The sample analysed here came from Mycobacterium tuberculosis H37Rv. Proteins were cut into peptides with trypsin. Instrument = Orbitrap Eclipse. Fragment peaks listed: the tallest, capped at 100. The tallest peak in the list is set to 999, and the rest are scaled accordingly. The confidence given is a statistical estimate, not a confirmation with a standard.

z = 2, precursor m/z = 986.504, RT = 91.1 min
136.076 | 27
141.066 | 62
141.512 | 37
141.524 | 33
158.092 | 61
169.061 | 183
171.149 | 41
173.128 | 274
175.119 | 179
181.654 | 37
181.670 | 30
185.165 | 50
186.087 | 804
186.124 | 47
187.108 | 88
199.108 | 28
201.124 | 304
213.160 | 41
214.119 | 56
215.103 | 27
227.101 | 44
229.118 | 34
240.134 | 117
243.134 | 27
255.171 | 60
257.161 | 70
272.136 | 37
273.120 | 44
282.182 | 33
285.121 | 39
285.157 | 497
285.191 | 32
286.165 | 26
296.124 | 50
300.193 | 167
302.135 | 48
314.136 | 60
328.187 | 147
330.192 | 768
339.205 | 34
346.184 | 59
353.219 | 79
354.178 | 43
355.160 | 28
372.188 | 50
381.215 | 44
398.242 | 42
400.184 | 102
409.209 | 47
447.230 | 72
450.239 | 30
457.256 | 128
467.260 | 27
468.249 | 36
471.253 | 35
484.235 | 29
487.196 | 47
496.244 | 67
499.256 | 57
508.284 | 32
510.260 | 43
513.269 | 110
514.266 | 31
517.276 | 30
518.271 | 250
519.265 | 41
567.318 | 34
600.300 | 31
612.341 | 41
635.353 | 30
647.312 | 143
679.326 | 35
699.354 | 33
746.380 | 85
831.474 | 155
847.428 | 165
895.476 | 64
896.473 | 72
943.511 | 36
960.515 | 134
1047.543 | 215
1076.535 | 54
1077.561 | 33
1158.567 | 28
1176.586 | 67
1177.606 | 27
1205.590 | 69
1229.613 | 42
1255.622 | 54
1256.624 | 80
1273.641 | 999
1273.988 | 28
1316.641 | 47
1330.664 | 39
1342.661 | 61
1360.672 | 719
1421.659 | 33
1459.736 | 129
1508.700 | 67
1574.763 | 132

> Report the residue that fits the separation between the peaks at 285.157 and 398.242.
Observed difference: 113.085. Matching residue: leucine or isoleucine (L/I). Residue mass: 113.084.

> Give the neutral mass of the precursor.
1970.993 Da, calculated as (m/z − 1.00728) × 2.

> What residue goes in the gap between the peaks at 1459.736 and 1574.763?
The residue matching the gap of 115.027 is aspartate (D), residue mass 115.027.

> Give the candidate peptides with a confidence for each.
ANVIDVSPESLTVEATGNR
Probability: 99%
Other contenders: -

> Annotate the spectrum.
y1 +R (175.119); y3 +GN (346.184); y4 +T (447.230); y5 +A (518.271); y6 +E (647.312); y7 +V (746.380); y8 +T (847.428); y9 +L (960.515); y10 +S (1047.543); y11 +E (1176.586); y12 +P (1273.641); y13 +S (1360.672); y14 +V (1459.736); y15 +D (1574.763); b2 +AN (186.087); b3 +V (285.157); b4 +I (398.242); b5 +D (513.269); b6 +V (612.341); y2-NH3 (272.136); y11-H2O (1158.567); y12-H2O (1255.622); y12-NH3 (1256.624); y13-H2O (1342.661); b2-NH3 (169.061); b4-NH3 (381.215); b5-NH3 (496.244); a2 (158.092); a3 (257.161); int(SL-CO) (173.128); int(VI-CO) (185.165); int(NV-CO) (186.124); int(VS) (187.108); int(PE-CO) (199.108); int(SL) (201.124); int(VI) (213.160); int(NV) (214.119); int(DV) (215.103); int(PE) (227.101); int(ID) (229.118); int(TGN) (273.120); int(SPE-H2O) (296.124); int(DVS) (302.135); int(SPE) (314.136); int(VID) (328.187)

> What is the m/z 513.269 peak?
m/z 513.269, ion b5, the first 5 residues (ANVID), charge 1+.

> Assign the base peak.
m/z 1273.641 is y12: the last 12 residues (PESLTVEATGNR), charge 1+.

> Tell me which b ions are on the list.
b2, b3, b4, b5 and b6.